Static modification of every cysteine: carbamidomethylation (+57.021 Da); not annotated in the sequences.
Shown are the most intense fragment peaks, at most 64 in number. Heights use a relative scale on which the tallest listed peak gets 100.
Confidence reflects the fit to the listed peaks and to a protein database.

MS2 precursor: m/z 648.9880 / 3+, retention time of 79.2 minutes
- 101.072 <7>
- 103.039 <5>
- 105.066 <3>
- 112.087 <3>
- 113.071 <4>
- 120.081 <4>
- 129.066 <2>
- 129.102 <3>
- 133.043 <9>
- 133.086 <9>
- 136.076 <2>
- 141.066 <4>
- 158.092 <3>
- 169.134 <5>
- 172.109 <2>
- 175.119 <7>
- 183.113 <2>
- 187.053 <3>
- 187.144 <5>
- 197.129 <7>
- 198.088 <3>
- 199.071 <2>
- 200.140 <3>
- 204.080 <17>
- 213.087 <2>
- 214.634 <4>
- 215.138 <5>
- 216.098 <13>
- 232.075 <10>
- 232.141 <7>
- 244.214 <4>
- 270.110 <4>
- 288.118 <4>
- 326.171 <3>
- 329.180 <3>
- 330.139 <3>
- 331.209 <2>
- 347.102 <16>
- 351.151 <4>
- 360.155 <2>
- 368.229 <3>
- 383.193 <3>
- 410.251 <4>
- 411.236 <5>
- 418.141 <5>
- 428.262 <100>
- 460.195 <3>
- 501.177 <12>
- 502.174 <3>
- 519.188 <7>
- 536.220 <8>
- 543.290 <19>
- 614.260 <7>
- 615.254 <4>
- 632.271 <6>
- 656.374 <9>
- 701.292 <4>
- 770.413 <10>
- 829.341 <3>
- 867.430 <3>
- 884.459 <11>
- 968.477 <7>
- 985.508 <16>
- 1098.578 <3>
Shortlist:
- CADATLSQITNNIDPVGR (99%)
Mods: only the fixed ones | Mass error: +2.6 ppm | Matched intensity: 80% | Protein match: Guanine nucleotide-binding protein G(I)/G(S)/G(T) subunit beta-1 (GNB1, P62873) | Organism: Homo sapiens | Neutral mass: 1943.942 Da
Labelled peaks:
101.072 → Imm-Q
112.087 → Imm-R-NH3
133.043 → a1+
158.092 → y1-NH3+
169.134 → int(PV-CO)
175.119 → y1+
187.144 → int(TL-CO)
197.129 → int(PV)
198.088 → int(SQ-H2O)
204.080 → a2+
213.087 → int(DP)
214.634 → y4++
215.138 → int(TL)
216.098 → int(SQ)
232.075 → b2+
232.141 → y2+
270.110 → int(DAT-H2O)
288.118 → int(DAT)
326.171 → int(IDP)
329.180 → int(LSQ)
330.139 → int(TNN)
331.209 → y3+
347.102 → b3+
410.251 → y4-H2O+
411.236 → y4-NH3+
418.141 → b4+
428.262 → y4+
501.177 → b5-H2O+
519.188 → b5+
543.290 → y5+
614.260 → b6-H2O+
632.271 → b6+
656.374 → y6+
701.292 → b7-H2O+
770.413 → y7+
867.430 → y8-NH3+
884.459 → y8+
968.477 → y9-NH3+
985.508 → y9+

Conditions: The biological source of the sample is Homo sapiens. Conditions of this sample: material: primary macrophages; treatment: uninfected; time: 6 h; extract: phosphopeptide enrichment (iron affinity); method: Q Exactive positive DDA top10 HCD, 110 min gradient. Fragment ions were generated by HCD.